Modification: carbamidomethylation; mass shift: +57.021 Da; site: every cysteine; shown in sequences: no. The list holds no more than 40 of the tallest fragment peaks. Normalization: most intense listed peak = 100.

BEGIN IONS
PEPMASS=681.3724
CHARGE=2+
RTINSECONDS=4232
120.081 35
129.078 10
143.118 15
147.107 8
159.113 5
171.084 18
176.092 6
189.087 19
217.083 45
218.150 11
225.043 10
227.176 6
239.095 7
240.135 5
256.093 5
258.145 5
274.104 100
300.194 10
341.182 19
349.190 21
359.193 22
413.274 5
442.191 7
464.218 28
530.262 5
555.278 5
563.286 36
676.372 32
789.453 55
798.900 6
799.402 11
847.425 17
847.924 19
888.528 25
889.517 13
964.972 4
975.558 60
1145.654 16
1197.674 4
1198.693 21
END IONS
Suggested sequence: TDGLSVLIVDMAK
Assignment confidence: firm
Modified residues: none; Molecular formula: C59H104N14O20S; Mass error: +2.2 ppm; Explained intensity: 65%; Cleavages seen: 10 of 12; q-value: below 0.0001; Species: Brucella abortus; Order not shown by the fragments: T1-D2, A12-K13
Assignments:
218.15: y_2
349.19: y_3
464.22: y_4
563.29: y_5
676.37: y_6
789.45: y_7
888.53: y_8
975.56: y_9
1145.65: y_11
217.08: b_2
274.10: b_3
256.09: b_3-H2O
555.28: b_6-H2O
189.09: a_2
227.18: internal LI
240.14: internal GLS-H2O
258.15: internal GLS
300.19: internal LSV
413.27: internal LSVL

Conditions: Organism: Brucella abortus. Cleavage enzyme: trypsin. The spectra were recorded on Q Exactive.